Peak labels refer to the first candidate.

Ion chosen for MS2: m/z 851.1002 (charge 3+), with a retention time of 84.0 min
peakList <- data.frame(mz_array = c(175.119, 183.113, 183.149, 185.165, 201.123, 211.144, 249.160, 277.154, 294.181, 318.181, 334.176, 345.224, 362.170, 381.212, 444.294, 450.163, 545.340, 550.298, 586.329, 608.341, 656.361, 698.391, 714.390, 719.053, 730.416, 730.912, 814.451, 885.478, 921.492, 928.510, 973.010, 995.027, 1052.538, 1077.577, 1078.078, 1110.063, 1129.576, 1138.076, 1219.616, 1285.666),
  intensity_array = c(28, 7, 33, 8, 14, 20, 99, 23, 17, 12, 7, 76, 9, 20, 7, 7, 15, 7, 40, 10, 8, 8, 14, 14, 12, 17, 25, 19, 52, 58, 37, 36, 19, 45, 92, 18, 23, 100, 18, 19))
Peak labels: 1138.076 y(20)++; 249.160 a(2); 921.492 y(8); 995.027 y(17)++; 277.154 b(2); 1129.576 b(20)++; 381.212 y(3); 1052.538 y(18)++; 1219.616 y(21)++; 294.181 y(2); 608.341 y(5); 656.361 y(11)++; 450.163 YGND internal; 334.176 b(3)
Potential peptides:
  LYGNDFSQTTISRFEALNLSFK 90%
Modified residues: none
Elemental formula: C116H175N29O36
Precursor mass error: +1.3 ppm
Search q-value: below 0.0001
Observed mass: 2550.279 Da
Residues whose order the peaks leave open: F6-I11, S12-F14, E15-L17, N18-L19, F21-K22

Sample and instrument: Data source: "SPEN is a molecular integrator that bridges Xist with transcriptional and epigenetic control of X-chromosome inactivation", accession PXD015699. The sample originates from Mus musculus. Sample details: material: nuclear extract; extract: GFP-trap immunoprecipitate. Digestion was done with trypsin. Measured on Q Exactive HF-X (HCD).